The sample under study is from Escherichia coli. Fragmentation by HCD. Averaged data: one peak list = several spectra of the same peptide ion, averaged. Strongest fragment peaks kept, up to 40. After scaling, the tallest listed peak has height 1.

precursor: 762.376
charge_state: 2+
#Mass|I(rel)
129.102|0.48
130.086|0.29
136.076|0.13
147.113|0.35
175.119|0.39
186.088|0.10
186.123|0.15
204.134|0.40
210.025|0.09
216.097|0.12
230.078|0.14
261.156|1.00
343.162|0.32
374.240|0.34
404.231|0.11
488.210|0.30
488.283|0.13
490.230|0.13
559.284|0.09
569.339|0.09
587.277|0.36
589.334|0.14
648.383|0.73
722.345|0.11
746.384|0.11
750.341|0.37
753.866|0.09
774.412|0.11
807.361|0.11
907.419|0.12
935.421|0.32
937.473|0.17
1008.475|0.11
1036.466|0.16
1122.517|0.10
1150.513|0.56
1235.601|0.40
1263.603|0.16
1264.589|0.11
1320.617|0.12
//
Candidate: RS[Formyl]SEVYGQTNIGGK
Probability: 35%
Lower-ranked matches: RSS[Formyl]EVYGQTNIGGK - 35%; [Formyl]-RSSEVYGQTNIGGK - 30%
Labelled peaks under the best match:
- y1, 147.11
- y2, 204.13
- y3, 261.16
- y4, 374.24
- y5, 488.28
- y6, 589.33
- y8, 774.41
- y9, 937.47
- b4, 488.21
- b5, 587.28
- b6, 750.34
- b7, 807.36
- b8, 935.42
- b9, 1036.47
- b10, 1150.51
- b11, 1263.60
- b12, 1320.62
- y1-H2O, 129.10
- y1-NH3, 130.09
- y2-H2O, 186.12
- y12-NH3, 1235.60
- a5, 559.28
- a6, 722.35
- a8, 907.42
- a9, 1008.48
- a10, 1122.52
- prec-NH3++, 753.87
- int GQ, 186.09
- int TN, 216.10
- Imm-Y, 136.08
- b11 isotope, 1264.59